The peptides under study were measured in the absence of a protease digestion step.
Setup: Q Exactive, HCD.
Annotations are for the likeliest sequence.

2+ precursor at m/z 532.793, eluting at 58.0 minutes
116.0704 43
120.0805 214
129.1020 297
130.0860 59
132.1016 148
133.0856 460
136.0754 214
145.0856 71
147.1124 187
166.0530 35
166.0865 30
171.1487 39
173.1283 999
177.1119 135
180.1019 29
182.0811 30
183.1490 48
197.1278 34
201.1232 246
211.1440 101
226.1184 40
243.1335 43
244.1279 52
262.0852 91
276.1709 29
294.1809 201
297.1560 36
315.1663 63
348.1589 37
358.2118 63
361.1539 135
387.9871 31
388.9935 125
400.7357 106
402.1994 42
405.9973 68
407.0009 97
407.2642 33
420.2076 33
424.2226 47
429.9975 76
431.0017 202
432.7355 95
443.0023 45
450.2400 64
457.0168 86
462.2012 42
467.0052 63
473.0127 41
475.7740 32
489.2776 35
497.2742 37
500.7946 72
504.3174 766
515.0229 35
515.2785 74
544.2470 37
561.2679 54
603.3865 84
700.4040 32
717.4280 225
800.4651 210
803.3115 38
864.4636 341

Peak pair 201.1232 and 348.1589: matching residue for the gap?
The residue mass of methionine (M) with oxidation is 147.0354, which matches the gap of 147.0357.

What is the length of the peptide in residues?
Length: 9 residues.

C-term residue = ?
Lysine (K)

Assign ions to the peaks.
{"147.1124": "y1 +K", "294.1809": "y2 +F", "407.2642": "y3 +L", "504.3174": "y4 +P", "603.3865": "y5 +V", "717.4280": "y6 +N", "864.4636": "y7 +M(+15.99)", "432.7355": "y7++", "489.2776": "y8++ +L", "201.1232": "b2 +SL", "348.1589": "b3 +M(+15.99)", "462.2012": "b4 +N", "561.2679": "b5 +V", "129.1020": "y1-H2O", "130.0860": "y1-NH3", "276.1709": "y2-H2O", "700.4040": "y6-NH3", "800.4651": "y7-CH4SO", "400.7357": "y7-CH4SO++", "424.2226": "y7-NH3++", "497.2742": "b5-CH4SO", "544.2470": "b5-NH3", "173.1283": "a2", "500.7946": "prec-CH4SO++", "183.1490": "internal-PL-CO", "197.1278": "internal-VP", "211.1440": "internal-PL", "262.0852": "internal-M(+15.99)N", "358.2118": "internal-PLF", "361.1539": "internal-M(+15.99)NV", "120.0805": "immonium F"}

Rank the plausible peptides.
#1 SLM(+15.99)NVPLFK: 99%

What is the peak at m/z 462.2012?
The signal at m/z 462.2012 corresponds to b4, namely the first 4 residues (SLMN), charge 1+.

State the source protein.
Transcription elongation factor, mitochondrial (TEFM, Q96QE5), residues 114 to 122.

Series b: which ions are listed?
b2, b3, b4 and b5.

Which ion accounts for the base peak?
The ion a2 accounts for m/z 173.1283: the first 2 residues (SL), charge 1+, minus CO.